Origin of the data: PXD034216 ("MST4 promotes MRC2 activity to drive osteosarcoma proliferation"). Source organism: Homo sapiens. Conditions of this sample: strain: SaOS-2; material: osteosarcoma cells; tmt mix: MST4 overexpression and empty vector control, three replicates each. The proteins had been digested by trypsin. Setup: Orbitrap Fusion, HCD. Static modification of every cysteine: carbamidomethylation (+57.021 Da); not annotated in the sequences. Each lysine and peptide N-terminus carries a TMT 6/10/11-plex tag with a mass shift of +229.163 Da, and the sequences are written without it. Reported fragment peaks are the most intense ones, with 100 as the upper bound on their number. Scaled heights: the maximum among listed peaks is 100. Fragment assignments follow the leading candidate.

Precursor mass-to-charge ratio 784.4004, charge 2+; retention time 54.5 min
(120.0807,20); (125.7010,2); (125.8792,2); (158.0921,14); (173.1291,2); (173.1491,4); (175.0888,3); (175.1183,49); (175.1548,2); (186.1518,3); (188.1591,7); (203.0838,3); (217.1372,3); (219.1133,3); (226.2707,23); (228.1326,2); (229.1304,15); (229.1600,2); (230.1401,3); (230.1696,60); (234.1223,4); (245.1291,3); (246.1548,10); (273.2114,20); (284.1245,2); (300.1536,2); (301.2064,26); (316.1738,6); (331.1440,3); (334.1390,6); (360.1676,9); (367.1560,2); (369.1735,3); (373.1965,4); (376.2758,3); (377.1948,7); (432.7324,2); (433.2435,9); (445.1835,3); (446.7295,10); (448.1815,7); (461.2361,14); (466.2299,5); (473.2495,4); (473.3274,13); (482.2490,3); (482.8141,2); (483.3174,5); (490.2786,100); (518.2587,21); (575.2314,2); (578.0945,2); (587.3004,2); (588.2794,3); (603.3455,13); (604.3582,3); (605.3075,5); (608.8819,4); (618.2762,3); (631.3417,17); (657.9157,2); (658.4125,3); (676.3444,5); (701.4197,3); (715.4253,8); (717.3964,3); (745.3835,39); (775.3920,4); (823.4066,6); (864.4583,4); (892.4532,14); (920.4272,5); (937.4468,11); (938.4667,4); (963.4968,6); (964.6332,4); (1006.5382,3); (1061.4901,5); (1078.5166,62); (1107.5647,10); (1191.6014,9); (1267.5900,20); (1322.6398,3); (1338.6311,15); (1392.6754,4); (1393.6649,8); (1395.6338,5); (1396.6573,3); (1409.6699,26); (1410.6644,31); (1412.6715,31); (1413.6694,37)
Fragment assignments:
y1 +R 175.1183
y2 +A 246.1548
y3 +M 377.1948
y4 +L 490.2786
y5 +D 605.3075
y6 +A 676.3444
y7 +F 823.4066
y8 +N 937.4468
y10 +GL 1107.5647
y11 +C 1267.5900
b1 +A 301.2064
b2 +C 461.2361
b3 +G 518.2587
b4 +L 631.3417
b5 +N 745.3835
b6 +F 892.4532
b7 +A 963.4968
b8 +D 1078.5166
b9 +L 1191.6014
b10 +M 1322.6398
b11 +A 1393.6649
y1-NH3 158.0921
y2-NH3 229.1304
y3-NH3 360.1676
y4-NH3 473.2495
y5-H2O 587.3004
y5-NH3 588.2794
y8-NH3 920.4272
b8-NH3 1061.4901
a1 273.2114
a2 433.2435
a4 603.3455
a6 864.4583
prec-H2O 2+ 775.3920
MA-CO internal 175.0888
MA internal 203.0838
LM-CO internal 217.1372
FA internal 219.1133
LN internal 228.1326
LM internal 245.1291
ADL internal 300.1536
CGL internal 331.1440
FAD internal 334.1390
CGLN internal 445.1835
NFAD internal 448.1815
immonium F 120.0807
cleaved tag 230.1696
Top hit: ACGLNFADLMAR [99%]
Formula: C64[13C]4H111N18[15N]O19S2
Intensity explained: 68%
Bond coverage: 11 of 11
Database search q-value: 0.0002
Stretches of unproven order: none